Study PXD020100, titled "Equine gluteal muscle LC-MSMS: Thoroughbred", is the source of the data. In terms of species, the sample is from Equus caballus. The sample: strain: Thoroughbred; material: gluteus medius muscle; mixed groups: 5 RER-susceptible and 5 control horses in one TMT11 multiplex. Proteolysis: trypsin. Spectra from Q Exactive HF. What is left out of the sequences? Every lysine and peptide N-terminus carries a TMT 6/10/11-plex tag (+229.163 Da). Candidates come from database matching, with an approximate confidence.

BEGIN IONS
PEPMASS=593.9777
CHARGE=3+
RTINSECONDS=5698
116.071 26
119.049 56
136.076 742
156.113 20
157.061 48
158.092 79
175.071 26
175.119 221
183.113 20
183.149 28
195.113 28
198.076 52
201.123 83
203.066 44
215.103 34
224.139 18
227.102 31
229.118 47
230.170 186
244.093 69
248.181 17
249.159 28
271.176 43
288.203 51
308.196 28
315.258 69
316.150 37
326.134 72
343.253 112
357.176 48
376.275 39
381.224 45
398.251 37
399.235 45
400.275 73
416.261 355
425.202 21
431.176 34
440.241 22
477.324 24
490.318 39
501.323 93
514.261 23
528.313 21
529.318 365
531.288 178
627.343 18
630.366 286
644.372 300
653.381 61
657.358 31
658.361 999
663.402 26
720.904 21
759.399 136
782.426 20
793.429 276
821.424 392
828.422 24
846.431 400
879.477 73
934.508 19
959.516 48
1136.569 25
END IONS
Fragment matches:
ion	m/z
Y immonium	136.076
y1-NH3	158.092
internal SD-CO	175.071
y1	175.119
internal IS-H2O	183.113
internal IS	201.123
internal SD	203.066
internal DL	229.118
cleaved tag	230.170
internal DQ	244.093
y2-NH3	271.176
y2	288.203
a1	315.258
internal ISD	316.150
b1	343.253
internal LDQ	357.176
y3-H2O	398.251
y3-NH3	399.235
b2	400.275
y3	416.261
internal SDLD	431.176
a3	501.323
y4-NH3	514.261
b3	529.318
y4	531.288
y5-NH3	627.343
a4	630.366
y5	644.372
b4	658.361
y6	759.399
a5	793.429
b5	821.424
y7-H2O	828.422
y7	846.431
b6	934.508
y8	959.516
b8	1136.569
Candidates:
- IGEEYISDLDQLR (confidence 99%)
Modifications: only the fixed ones
Calculated mass: 1778.9253 Da
Share of listed intensity explained: 87%
Bonds covered: 12 of 12
Residues the ladder does not order: none